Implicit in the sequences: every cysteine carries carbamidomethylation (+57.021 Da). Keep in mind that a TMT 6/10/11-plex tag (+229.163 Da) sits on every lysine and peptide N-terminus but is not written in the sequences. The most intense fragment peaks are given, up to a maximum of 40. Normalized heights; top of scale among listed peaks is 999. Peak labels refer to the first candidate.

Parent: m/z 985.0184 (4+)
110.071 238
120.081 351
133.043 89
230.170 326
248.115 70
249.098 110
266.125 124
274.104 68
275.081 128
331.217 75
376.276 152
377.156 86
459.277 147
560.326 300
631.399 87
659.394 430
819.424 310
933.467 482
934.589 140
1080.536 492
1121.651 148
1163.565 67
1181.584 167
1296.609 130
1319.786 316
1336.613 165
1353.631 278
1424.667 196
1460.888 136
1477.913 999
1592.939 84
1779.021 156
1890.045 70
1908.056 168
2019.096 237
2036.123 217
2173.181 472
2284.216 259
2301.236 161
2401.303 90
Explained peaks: imm. H = 110.071, imm. F = 120.081, imm. C(cam) = 133.043, tag ion = 230.170, internal-QH = 266.125, internal-TDG = 274.104, internal-CN = 275.081, b1 = 331.217, y1 = 376.276, b2 = 459.277, b3 = 560.326, a4 = 631.399, b4 = 659.394, b5 = 819.424, b6 = 933.467, y6 = 934.589, b7 = 1080.536, b8-H2O = 1163.565, b8 = 1181.584, b9 = 1296.609, b10-NH3 = 1336.613, b10 = 1353.631, b11 = 1424.667, y9-NH3 = 1460.888, y9 = 1477.913, y10 = 1592.939, y11 = 1779.021, y12-H2O = 1890.045, y12 = 1908.056, y13-NH3 = 2019.096, y13 = 2036.123, y14 = 2173.181, y15-NH3 = 2284.216, y15 = 2301.236
Candidate: TQTVCNFTDGALVQHQEWDGKESTITRK [high]
Molecular formula: C162[13C]12H277N44[15N]3O54S; Monoisotopic mass: 3936.0408 Da; Bond coverage: 20 of 27; Stretches of unproven order: L12-V13, G20-E22, S23-R27

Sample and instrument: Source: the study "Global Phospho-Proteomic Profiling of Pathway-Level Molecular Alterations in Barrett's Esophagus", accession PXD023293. The sample material stems from Homo sapiens. The sample: material: esophageal biopsy; multiplexed: Barrett's esophagus, paired adjacent normal and non-Barrett's control biopsies. Digestion was done with trypsin. Mass spectrometer: Q Exactive HF-X. These are deconvoluted peaks, so an ion of higher charge, the precursor included, can appear at its 1+ m/z.